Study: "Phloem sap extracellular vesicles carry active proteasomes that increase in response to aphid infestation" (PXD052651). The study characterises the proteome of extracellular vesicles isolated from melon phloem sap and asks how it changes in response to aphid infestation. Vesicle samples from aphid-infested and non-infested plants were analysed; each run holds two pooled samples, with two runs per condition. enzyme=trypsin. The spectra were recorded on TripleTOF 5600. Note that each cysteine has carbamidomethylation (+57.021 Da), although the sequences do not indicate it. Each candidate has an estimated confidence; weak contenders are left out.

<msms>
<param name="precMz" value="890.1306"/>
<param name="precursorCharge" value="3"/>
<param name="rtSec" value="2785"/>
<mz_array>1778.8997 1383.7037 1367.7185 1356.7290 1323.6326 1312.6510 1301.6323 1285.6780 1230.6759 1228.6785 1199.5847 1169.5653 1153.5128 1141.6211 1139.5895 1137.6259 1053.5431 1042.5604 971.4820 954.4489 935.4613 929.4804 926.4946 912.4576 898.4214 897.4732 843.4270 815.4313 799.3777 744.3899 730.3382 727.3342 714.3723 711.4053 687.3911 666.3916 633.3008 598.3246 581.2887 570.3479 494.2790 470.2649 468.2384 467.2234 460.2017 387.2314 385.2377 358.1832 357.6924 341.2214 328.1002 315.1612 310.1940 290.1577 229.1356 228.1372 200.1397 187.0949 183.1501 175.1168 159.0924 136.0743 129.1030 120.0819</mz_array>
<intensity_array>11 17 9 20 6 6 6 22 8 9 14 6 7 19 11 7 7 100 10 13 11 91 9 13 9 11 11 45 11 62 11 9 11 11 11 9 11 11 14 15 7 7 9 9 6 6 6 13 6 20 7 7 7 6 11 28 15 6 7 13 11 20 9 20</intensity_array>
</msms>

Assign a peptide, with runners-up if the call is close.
{"NIIEGALNTTGDLAGSVINAGGNILDR": "confident, 99%"}

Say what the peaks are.
175.12 [y1]; 200.14 [a2]; 228.14 [b2]; 341.22 [b3]; 470.26 [b4]; 581.29 [b6-NH3]; 598.32 [b6]; 687.39 [y6]; 711.41 [b7]; 744.39 [y7]; 815.43 [y8]; 912.46 [y9-NH3]; 926.49 [b9]; 929.48 [y9]; 1042.56 [y10]; 1141.62 [y11]; 1199.58 [b12]; 1228.68 [y12]; 1285.68 [y13]; 1312.65 [b13]; 1356.73 [y14]; 1383.70 [b14]